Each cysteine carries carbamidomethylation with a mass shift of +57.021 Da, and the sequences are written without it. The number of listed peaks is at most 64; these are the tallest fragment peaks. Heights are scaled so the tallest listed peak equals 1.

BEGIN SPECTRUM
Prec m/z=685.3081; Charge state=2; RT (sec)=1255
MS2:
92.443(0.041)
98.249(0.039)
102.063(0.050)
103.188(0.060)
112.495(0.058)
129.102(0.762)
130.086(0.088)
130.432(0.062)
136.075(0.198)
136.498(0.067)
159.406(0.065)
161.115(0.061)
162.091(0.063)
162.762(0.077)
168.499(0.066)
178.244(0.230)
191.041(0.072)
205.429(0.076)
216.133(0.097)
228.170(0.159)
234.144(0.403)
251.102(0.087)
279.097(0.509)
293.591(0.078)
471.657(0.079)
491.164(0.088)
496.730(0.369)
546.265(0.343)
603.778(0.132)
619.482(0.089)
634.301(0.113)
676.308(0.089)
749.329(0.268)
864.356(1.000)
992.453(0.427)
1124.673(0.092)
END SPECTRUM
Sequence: YDVKDDAEAESK - near certain
PTMs: none
Calculated monoisotopic mass: 1368.6045 Da
Precursor error: -2.1 ppm
Intensity explained: 77%
Backbone bonds with an ion: 7 of 11
Observed mass: 1368.602 Da
Order not fixed by the main ion series: A7-E10, S11-K12
Assignments: y2 (234.14), y6 (634.30), y7 (749.33), y8 (864.36), y9 (992.45), y9^2+ (496.73), y10^2+ (546.27), y11^2+ (603.78), b2 (279.10), y1-H2O (129.10), y1-NH3 (130.09), y2-H2O (216.13), a2 (251.10), p-H2O^2+ (676.31), int. VK (228.17), imm Y (136.08)

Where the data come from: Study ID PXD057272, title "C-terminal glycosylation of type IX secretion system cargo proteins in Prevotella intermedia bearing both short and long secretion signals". Source species: Prevotella intermedia ATCC 25611 = DSM 20706. Experimental condition: strain: ATCC 25611; medium: brain-heart infusion and tryptic soy broth with hemin, vitamin K and cysteine; time: 24 h growth. Digestion of the proteins employed trypsin. The mass spectrometer used was Orbitrap Fusion Lumos, with HCD as the fragmentation method.